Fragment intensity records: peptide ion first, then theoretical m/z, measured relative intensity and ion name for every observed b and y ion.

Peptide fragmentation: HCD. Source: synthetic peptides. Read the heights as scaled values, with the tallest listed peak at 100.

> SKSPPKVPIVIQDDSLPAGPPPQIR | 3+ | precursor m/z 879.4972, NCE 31
```text
175.119,4 = y1+
216.134,9 = b2+
288.203,2 = y2+
303.166,5 = b3+
305.687,2 = y5++
354.214,7 = y6++
382.724,2 = y7++
466.769,18 = y9++
513.314,4 = y4+
517.324,3 = b10++
523.311,2 = y10++
573.866,2 = b11++
610.367,11 = y5+
625.367,1 = b6+
637.895,2 = b12++
695.409,1 = b13++
707.420,24 = y6+
724.435,6 = b7+
752.922,2 = b14++
764.441,25 = y7+
796.438,3 = b15++
835.478,13 = y8+
852.980,3 = b16++
932.531,100 = y9+
1033.641,8 = b10+
1045.615,3 = y10+
1132.647,4 = y11+
1146.724,6 = b11+
1247.674,3 = y12+
1362.701,4 = y13+
1490.760,2 = y14+
1704.953,3 = b16+
```

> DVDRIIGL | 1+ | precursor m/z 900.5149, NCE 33
```text
215.103,20 = b2+
302.207,3 = y3+
330.130,6 = b3+
486.231,49 = b4+
571.393,87 = y5+
599.315,15 = b5+
686.420,7 = y6+
712.399,17 = b6+
769.420,9 = b7+
785.488,100 = y7+
```

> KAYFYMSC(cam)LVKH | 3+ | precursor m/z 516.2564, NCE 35
```text
156.077,100 = y1+
200.139,5 = b2+
248.666,3 = y4++
284.172,34 = y2+
328.681,11 = y5++
363.203,9 = b3+
372.197,17 = y6++
383.240,22 = y3+
437.717,6 = y7++
446.207,3 = b7++
496.324,21 = y4+
510.271,37 = b4+
519.249,8 = y8++
592.783,12 = y9++
656.355,21 = y5+
673.334,54 = b5+
709.833,8 = y11++
743.387,44 = y6+
804.375,12 = b6+
874.427,22 = y7+
891.407,6 = b7+
1037.491,12 = y8+
1051.438,4 = b8+
1184.559,4 = y9+
```

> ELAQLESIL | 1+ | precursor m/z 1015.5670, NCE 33
```text
243.134,97 = b2+
245.186,4 = y2+
314.171,39 = b3+
332.218,2 = y3+
442.230,100 = b4+
555.314,49 = b5+
684.356,13 = b6+
771.388,9 = b7+
884.472,1 = b8+
```

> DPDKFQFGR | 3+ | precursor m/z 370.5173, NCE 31
```text
175.119,21 = y1+
190.108,4 = y3++
213.087,14 = b2+
232.140,58 = y2+
327.672,1 = y5++
328.114,4 = b3+
379.209,100 = y3+
391.719,18 = y6++
449.233,24 = y7++
456.209,1 = b4+
497.759,3 = y8++
507.267,54 = y4+
603.277,1 = b5+
654.336,94 = y5+
782.431,7 = y6+
897.458,8 = y7+
```

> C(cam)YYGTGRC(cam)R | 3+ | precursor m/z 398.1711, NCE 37
```text
175.119,30 = y1+
274.640,8 = y4++
324.101,2 = b2+
325.164,9 = y5++
335.150,15 = y2+
353.674,74 = y6++
435.206,100 = y7++
491.251,1 = y3+
516.738,25 = y8++
649.320,2 = y5+
706.341,7 = y6+
869.405,2 = y7+
```

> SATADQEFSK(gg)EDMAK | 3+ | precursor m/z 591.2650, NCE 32
```text
147.113,44 = y1+
159.076,68 = b2+
218.150,26 = y2+
260.124,13 = b3+
349.190,23 = y3+
461.719,8 = y7++
464.217,22 = y4+
535.253,9 = y8++
593.260,50 = y5+
654.789,18 = b11++
721.317,23 = y11++
756.835,14 = y12++
807.359,11 = y13++
835.398,36 = y6+
922.430,100 = y7+
1069.498,88 = y8+
1198.541,42 = y9+
```

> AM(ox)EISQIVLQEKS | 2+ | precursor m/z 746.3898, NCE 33
```text
219.080,63 = b2+
234.145,25 = y2+
348.122,100 = b3+
363.187,18 = y3+
461.206,17 = b4+
491.246,25 = y4+
548.238,4 = b5+
604.330,45 = y5+
676.297,7 = b6+
703.398,27 = y6+
789.381,6 = b7+
816.483,15 = y7+
888.450,4 = b8+
944.541,8 = y8+
1001.534,1 = b9+
1031.573,42 = y9+
1144.657,12 = y10+
1273.700,18 = y11+
```